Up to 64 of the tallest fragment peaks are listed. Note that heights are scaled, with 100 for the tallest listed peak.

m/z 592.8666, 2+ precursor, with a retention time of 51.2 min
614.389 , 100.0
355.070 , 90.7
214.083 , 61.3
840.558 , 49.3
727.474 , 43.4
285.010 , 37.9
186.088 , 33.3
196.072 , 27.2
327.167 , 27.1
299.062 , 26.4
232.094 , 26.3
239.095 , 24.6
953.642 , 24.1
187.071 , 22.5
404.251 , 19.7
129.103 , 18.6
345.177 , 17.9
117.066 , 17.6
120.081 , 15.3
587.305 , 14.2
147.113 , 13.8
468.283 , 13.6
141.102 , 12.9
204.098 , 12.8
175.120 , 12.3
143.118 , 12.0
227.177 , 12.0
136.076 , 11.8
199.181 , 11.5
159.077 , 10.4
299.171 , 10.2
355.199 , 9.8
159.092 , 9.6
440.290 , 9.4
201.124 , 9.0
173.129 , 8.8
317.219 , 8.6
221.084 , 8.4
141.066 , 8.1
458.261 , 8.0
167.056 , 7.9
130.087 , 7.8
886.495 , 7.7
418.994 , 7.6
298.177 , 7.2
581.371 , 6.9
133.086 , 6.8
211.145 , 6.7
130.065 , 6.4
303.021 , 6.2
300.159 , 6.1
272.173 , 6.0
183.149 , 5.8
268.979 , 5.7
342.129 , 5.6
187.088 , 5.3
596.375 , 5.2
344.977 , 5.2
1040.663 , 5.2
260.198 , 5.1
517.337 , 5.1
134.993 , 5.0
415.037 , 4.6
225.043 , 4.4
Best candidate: [Carbamidomethyl]-SSIILPLSGLK (70%)
Observed mass: 1183.719 Da
Ions assigned: y1 = 147.11; y2 = 260.20; y3 = 317.22; y4 = 404.25; y5 = 517.34; y6 = 614.39; y7 = 727.47; y8 = 840.56; y9 = 953.64; b2 = 232.09; b3 = 345.18; b4 = 458.26; y1-H2O = 129.10; y1-NH3 = 130.09; y6-H2O = 596.38; b2-H2O = 214.08; b3-H2O = 327.17; a1 = 117.07; a2 = 204.10; internal-SI-CO = 173.13; internal-LP-CO = 183.15; internal-II-CO = 199.18; internal-SI = 201.12; internal-LP = 211.15; internal-II = 227.18; internal-PLS = 298.18; internal-PLSG = 355.20; internal-PLSGL = 468.28

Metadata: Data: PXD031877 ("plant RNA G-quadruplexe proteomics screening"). Organism of origin: Arabidopsis thaliana. Proteomics screen to find RNA G-quadruplex (rG4) binding proteins in Arabidopsis thaliana. Biotinylated rG4 bait or single-stranded RNA (for comparison) was used to pull down proteins from seedling lysate, with two biological repeats per bait. Recorded for this sample: material: 7-day-old seedling lysate. The enzyme used for digestion was trypsin. Analysis was carried out on Q Exactive HF-X.